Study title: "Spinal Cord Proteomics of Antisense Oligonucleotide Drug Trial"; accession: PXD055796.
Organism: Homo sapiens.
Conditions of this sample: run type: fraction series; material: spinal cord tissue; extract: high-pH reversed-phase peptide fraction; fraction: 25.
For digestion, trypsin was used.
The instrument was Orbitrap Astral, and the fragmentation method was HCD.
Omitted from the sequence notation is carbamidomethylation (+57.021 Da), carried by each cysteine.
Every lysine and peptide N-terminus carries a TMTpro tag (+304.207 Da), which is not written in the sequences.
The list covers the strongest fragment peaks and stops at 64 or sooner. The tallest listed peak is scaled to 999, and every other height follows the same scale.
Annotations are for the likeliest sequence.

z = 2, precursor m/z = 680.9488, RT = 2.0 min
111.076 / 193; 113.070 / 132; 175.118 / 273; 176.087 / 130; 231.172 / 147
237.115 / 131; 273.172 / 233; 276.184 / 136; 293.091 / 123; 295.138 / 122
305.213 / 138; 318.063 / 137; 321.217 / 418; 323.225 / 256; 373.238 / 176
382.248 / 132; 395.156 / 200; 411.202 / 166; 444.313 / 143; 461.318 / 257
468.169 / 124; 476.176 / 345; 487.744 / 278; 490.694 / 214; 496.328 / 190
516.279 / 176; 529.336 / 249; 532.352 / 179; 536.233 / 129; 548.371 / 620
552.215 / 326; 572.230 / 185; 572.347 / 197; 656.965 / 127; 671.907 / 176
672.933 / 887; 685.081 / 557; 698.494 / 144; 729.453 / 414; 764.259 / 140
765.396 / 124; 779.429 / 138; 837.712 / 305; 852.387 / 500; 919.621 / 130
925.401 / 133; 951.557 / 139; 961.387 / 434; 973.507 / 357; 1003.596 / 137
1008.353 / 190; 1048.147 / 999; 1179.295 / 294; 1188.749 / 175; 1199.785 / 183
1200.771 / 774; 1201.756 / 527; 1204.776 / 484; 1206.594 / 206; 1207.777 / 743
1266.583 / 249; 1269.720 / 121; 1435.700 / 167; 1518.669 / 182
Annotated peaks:
- y2 +PK, 548.371
- b1 +R, 461.318
- b2 +A, 532.352
- tag ion, 305.213
Best match: RAPLAPK (moderate)
Precursor neutral mass: 1359.883 Da